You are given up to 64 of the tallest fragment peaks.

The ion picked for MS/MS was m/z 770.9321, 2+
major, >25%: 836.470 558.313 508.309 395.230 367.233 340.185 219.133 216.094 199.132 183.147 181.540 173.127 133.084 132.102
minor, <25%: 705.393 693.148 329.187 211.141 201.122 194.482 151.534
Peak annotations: 132.102 (y1), 219.133 (y2), 558.313 (y5), 705.393 (y6), 395.230 (b4), 508.309 (b5), 201.122 (y2-H2O), 367.233 (a4), 340.185 (internal PLE)
Call: (pyro)-QAVILSQLFPLESI
Probability correct: 0.90
Other contenders: nothing close
Mods: cyclisation to pyroglutamate on the N-terminus; Chemical formula: C73H117N15O21; Calculated monoisotopic mass: 1539.8548 Da; Share of listed intensity explained: 59%; Cleavages seen: 6 of 13; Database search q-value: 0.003; Source protein: Opiorphin prepropeptide (OPRPN, Q99935); Location: 80-93; Organism: Homo sapiens

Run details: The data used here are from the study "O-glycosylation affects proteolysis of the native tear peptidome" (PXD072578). In terms of species, the sample is from Homo sapiens. Experimental condition: material: tear fluid; extract: endogenous peptides (10 kDa filtrate). The peptides went into the measurement without being digested by a protease. The peptide ions were fragmented by HCD; the mass spectrometer was Orbitrap Eclipse.